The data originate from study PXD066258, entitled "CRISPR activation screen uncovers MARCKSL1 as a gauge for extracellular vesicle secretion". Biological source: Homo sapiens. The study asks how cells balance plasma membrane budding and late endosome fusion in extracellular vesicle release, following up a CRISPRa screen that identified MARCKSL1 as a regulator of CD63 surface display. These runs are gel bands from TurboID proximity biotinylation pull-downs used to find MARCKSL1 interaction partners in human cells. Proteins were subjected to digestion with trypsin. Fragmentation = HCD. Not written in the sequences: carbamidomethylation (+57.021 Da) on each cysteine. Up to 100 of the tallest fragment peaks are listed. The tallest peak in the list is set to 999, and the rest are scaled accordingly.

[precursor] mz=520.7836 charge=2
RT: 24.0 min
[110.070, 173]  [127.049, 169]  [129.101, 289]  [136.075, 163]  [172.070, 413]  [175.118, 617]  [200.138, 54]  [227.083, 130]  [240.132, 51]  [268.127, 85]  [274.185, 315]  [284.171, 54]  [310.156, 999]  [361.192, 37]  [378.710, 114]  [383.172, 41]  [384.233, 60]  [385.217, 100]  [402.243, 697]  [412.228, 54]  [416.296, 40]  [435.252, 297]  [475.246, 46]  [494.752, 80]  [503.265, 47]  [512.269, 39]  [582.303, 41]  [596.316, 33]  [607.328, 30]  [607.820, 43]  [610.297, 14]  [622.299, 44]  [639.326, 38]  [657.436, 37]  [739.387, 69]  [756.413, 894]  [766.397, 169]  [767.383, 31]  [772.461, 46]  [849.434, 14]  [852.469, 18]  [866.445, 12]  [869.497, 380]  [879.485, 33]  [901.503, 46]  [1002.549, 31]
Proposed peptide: GNLK[Biotin]QVR (probable, 90%)
Formula: C44H77N15O12S
Monoisotopic mass: 1039.5597 Da
Explained intensity: 60%
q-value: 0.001
Protein: Paraspeckle component 1 (PSPC1, Q8WXF1)
Taxon: Homo sapiens
Order taken from the database: G1-N2
Annotated peaks: 172.070: b2; 175.118: y1; 268.127: b3-NH3; 274.185: y2; 378.710: y4^2+; 384.233: y3-H2O; 385.217: y3-NH3; 402.243: y3; 435.252: y5^2+; 512.269: parent-NH3^2+; 582.303: internal NLK[Biotin]; 596.316: internal LK[Biotin]Q; 622.299: b4-NH3; 639.326: b4; 739.387: y4-NH3; 756.413: y4; 767.383: b5; 852.469: y5-NH3; 866.445: b6; 869.497: y5